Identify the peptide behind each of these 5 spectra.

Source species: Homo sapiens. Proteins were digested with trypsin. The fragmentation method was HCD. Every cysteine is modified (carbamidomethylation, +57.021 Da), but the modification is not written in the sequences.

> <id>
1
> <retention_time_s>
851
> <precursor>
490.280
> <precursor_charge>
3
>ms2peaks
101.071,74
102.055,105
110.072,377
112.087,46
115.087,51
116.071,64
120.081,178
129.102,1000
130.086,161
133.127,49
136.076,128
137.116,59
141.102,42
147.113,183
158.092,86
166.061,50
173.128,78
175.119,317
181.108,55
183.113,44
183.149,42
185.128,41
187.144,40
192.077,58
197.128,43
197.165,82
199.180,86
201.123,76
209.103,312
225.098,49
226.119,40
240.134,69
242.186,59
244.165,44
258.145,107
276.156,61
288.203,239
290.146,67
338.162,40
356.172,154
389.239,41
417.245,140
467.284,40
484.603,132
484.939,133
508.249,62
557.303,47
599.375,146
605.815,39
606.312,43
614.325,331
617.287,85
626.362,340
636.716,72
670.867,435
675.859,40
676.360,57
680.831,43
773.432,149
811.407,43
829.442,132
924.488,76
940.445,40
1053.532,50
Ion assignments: 175.119 = y1 +R, 288.203 = y2 +L, 417.245 = y3 +E, 829.442 = y7, 557.303 = y9++ +QR, 614.325 = y10++ +N, 670.867 = y11++ +L, 242.186 = b2 +KL, 158.092 = y1-NH3, 605.815 = y10-NH3++, 484.603 = parent-NH3+++, 101.071 = immonium Q, 102.055 = immonium E, 112.087 = immonium R-NH3, 484.939 = parent-NH3+++ M+1, 606.312 = y10-NH3++ M+1
Candidates:
- KLNQRPTVDELR: 99%
Intensity explained: 31%
Neutral mass: 1467.818 Da

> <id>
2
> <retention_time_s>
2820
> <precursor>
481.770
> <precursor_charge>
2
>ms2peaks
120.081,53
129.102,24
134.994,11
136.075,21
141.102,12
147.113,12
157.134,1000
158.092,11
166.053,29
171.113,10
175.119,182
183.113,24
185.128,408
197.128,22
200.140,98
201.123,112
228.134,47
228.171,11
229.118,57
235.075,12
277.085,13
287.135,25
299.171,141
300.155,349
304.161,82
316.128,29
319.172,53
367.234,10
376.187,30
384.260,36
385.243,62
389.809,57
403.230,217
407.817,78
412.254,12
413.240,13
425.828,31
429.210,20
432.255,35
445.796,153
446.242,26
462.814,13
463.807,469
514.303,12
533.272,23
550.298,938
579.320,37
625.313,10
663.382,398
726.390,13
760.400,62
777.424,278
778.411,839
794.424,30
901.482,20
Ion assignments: 175.119 = y1 +R, 304.161 = y2 +E, 403.230 = y3 +V, 550.298 = y4 +F, 663.382 = y5 +I, 778.411 = y6 +N[+0.9840], 185.128 = b2 +AL, 300.155 = b3 +N[+0.9840], 413.240 = b4 +I, 158.092 = y1-NH3, 287.135 = y2-NH3, 533.272 = y4-NH3, 760.400 = y6-H2O, 157.134 = a2, 385.243 = a4, 201.123 = int LN[+0.9840]-CO, 229.118 = int LN[+0.9840], 376.187 = int N[+0.9840]IF, 120.081 = immonium F
Candidates:
- ALN[+0.9840]IFVER: 99%
Intensity explained: 72%
Neutral mass: 961.525 Da

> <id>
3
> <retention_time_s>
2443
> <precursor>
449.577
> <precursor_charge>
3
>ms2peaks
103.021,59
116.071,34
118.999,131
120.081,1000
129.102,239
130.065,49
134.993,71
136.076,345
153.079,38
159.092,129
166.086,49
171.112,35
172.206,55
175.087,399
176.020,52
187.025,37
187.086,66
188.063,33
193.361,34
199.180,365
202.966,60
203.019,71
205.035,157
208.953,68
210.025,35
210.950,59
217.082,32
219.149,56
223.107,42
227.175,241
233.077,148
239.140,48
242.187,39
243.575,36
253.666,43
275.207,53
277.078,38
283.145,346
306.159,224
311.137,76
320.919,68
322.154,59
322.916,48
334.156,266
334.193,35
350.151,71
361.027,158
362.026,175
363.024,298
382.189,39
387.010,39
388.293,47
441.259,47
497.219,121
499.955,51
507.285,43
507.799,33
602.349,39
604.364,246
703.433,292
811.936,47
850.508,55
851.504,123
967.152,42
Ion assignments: 275.207 = y2 +KK, 388.293 = y3 +L, 604.364 = y5 +SQ[+0.9840], 703.433 = y6 +V, 850.508 = y7 +F, 507.285 = y8++ +Y, 334.156 = b2 +FW, 497.219 = b3 +Y, 129.102 = y1-H2O, 306.159 = a2, 120.081 = immonium F, 136.076 = immonium Y, 159.092 = immonium W
Candidates:
- FWYFVSQ[+0.9840]LKK: 99%
Intensity explained: 41%
Neutral mass: 1345.709 Da

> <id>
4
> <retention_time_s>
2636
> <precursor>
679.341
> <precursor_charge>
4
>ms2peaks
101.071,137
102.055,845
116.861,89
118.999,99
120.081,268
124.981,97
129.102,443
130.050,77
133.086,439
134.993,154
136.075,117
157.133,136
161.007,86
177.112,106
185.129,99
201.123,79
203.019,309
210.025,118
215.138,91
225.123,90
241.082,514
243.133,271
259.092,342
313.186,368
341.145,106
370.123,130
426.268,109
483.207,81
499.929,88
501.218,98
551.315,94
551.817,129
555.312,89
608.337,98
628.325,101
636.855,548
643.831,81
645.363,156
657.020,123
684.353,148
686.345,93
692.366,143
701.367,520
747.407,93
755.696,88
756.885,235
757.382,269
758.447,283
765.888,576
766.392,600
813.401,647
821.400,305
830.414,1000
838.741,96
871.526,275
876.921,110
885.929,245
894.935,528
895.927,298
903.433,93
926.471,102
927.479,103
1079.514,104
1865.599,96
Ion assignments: 645.363 = y5, 758.447 = y6 +I, 871.526 = y7 +L, 551.315 = y9++ +TE, 608.337 = y10++ +N, 636.855 = y11++ +G, 701.367 = y12++ +Q[+0.9840], 765.888 = y13++ +E, 830.414 = y14++ +E, 894.935 = y15++ +E, 185.129 = b2 +IA, 313.186 = b3 +Q, 426.268 = b4 +L, 555.312 = b5 +E, 684.353 = b6 +E, 813.401 = b7 +E, 926.471 = b8 +L, 129.102 = y1-H2O, 628.325 = y11-NH3++, 692.366 = y12-H2O++, 756.885 = y13-H2O++, 757.382 = y13-NH3++, 821.400 = y14-H2O++, 885.929 = y15-H2O++, 157.133 = a2, 215.138 = int LE-CO, 225.123 = int LE-H2O, 241.082 = int EE-H2O, 243.133 = int LE, 259.092 = int EE, 501.218 = int LEEE, 101.071 = immonium Q, 102.055 = immonium E, 551.817 = y9++ M+1, 766.392 = y13++ M+1, 927.479 = b8 M+1
Candidates:
- IAQLEEELEEEQ[+0.9840]GNTELINDRLK: 98%
Intensity explained: 74%
Neutral mass: 2713.335 Da

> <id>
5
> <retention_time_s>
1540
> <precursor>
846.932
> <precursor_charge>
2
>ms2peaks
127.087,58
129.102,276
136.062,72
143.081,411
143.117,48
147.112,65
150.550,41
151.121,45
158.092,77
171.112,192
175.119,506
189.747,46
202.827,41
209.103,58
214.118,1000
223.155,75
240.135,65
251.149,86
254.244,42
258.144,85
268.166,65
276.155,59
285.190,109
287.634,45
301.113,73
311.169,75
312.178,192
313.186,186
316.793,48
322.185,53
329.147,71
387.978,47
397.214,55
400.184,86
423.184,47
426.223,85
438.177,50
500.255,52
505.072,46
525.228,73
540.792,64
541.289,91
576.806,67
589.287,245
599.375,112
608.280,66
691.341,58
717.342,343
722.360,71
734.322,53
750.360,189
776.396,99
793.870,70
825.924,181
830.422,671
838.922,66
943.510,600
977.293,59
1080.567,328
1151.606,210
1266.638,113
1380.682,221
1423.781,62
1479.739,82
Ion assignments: 175.119 = y1 +R, 312.178 = y2 +H, 426.223 = y3 +N, 589.287 = y4 +Y, 717.342 = y5 +Q, 830.422 = y6 +L, 943.510 = y7 +L, 1080.567 = y8 +H, 540.792 = y8++, 1151.606 = y9 +A, 1266.638 = y10 +D, 1380.682 = y11 +N, 1479.739 = y12 +V, 143.081 = b1 +[+43.0058]-V, 214.118 = b2 +A, 313.186 = b3 +V, 750.360 = b7, 691.341 = b12++, 158.092 = y1-NH3, 525.228 = b5-NH3, 285.190 = a3, 722.360 = a7, 143.117 = int AV-CO, 171.112 = int AV, 209.103 = int AH, 223.155 = int HL-CO, 251.149 = int HL, 301.113 = int NDA, 322.185 = int AHL, 329.147 = int VND, 400.184 = int AVND
Candidates:
- [+43.0058]-VAVNDAHLLQYNHR: 99%
Intensity explained: 74%
Neutral mass: 1691.849 Da